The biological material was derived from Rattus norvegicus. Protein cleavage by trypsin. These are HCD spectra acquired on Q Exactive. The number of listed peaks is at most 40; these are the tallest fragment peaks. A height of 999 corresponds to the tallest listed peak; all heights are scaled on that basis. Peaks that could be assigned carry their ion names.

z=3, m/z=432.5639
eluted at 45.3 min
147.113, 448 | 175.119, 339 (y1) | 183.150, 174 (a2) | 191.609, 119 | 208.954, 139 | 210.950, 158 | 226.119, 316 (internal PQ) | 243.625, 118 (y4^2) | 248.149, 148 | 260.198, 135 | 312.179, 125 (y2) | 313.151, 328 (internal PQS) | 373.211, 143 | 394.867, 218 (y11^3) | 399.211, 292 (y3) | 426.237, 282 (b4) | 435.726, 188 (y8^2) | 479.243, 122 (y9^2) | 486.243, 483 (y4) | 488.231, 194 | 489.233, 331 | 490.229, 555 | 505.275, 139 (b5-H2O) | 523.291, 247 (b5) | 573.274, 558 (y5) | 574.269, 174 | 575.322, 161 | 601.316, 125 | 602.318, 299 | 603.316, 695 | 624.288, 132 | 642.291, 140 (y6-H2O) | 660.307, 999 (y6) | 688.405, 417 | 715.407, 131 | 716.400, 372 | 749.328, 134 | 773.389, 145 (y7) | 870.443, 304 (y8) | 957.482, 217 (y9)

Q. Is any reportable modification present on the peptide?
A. No reportable modification.

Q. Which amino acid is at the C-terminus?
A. R, arginine.

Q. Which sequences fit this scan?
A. LPQSPLSSSSHR (firm, 99%)